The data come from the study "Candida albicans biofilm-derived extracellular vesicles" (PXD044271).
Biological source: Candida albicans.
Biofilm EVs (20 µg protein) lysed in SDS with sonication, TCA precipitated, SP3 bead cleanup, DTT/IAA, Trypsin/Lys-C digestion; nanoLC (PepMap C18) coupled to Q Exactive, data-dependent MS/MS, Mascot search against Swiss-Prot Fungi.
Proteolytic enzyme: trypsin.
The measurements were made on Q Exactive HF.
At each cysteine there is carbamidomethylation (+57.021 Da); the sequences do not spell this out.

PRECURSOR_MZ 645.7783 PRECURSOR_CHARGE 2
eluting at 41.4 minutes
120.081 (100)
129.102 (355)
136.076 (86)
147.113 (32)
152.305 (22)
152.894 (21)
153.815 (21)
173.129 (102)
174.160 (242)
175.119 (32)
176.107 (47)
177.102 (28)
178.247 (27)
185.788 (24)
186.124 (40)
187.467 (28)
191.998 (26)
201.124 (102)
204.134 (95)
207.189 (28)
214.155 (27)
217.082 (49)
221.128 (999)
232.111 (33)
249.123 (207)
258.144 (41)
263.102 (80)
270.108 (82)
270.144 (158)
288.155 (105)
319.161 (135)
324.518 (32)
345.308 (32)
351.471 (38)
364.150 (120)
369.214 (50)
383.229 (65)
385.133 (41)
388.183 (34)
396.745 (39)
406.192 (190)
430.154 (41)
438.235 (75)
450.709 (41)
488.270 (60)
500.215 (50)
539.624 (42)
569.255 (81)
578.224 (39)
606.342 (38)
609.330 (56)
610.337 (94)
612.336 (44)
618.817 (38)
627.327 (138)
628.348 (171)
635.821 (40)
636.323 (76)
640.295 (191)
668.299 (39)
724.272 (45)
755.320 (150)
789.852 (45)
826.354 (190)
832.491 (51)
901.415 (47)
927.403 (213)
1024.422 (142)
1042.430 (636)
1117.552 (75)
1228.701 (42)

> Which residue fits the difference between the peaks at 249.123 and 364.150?
The residue matching the gap of 115.027 is aspartate (D), residue mass 115.027.

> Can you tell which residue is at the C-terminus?
K (lysine).

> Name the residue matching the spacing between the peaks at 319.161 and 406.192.
The match is serine (S): gap 87.031, residue mass 87.032.

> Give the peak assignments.
* 221.128 = a2
* 1042.430 = y10
* 129.102 = y1-H2O
* 927.403 = y9
* 249.123 = b2
* 640.295 = y6
* 406.192 = y4
* 826.354 = y8
* 755.320 = y7
* 1024.422 = y10-H2O
* 319.161 = y3
* 364.150 = b3
* 120.081 = imm F
* 204.134 = y2
* 136.076 = imm Y
* 569.255 = y5
* 263.102 = internal FD
* 217.082 = internal DT
* 186.124 = y2-H2O
* 388.183 = y4-H2O
* 147.113 = y1

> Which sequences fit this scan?
TFDTADAYSN[Deamidated]GK, high, 99%

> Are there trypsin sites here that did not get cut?
No missed cleavages.

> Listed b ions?
b2 and b3.